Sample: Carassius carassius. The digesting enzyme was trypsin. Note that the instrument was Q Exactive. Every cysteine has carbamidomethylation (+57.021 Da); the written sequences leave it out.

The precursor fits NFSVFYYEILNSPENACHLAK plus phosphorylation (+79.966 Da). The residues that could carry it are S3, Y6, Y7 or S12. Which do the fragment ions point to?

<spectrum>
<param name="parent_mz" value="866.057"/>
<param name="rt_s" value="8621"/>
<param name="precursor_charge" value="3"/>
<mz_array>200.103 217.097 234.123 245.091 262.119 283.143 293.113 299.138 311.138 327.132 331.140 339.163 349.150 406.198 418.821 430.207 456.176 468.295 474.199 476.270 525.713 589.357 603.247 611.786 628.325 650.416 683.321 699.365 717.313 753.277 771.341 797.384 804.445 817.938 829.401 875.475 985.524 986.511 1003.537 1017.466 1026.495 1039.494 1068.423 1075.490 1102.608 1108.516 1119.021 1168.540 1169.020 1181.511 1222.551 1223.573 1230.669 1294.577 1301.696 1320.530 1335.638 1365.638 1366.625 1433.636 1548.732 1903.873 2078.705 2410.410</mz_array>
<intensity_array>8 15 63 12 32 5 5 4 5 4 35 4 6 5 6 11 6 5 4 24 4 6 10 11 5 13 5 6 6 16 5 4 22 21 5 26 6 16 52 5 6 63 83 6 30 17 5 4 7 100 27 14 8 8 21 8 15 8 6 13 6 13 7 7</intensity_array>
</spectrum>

The peptide is NFSVFYYEILNS(ph)PENACHLAK, with the modification on S12. The observation of y12^2 at 717.313, y11 at 1320.530 and y12 at 1433.636 is consistent with S12 and inconsistent with Y7. y12^2 at 717.313, y11 at 1320.530 and y12 at 1433.636 can be matched with the modification on S12, but not with it on Y6. Judged by y12^2 at 717.313, y11 at 1320.530 and y12 at 1433.636, the fit is to S12 and not to S3.

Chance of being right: 99%
Marked peaks: 468.295 [y4], 628.325 [y5], 699.365 [y6], 1039.494 [y9], 1320.530 [y11], 1433.636 [y12], 717.313 [y12^2], 262.119 [b2], 349.150 [b3], 1108.516 [y10-H3PO4], 1222.551 [y11-H3PO4], 611.786 [y11-H3PO4^2], 1335.638 [y12-H3PO4], 1903.873 [y16-H3PO4], 1119.021 [y19-H3PO4^2], 245.091 [b2-NH3], 331.140 [b3-H2O], 430.207 [b4-H2O], 1181.511 [b19-NH3^2], 234.123 [a2], 283.143 [FY-CO internal], 293.113 [YE internal], 299.138 [YY-CO internal], 311.138 [FY internal], 327.132 [YY internal], 406.198 [YEI internal], 456.176 [YYE internal], 474.199 [FYY internal], 603.247 [FYYE internal]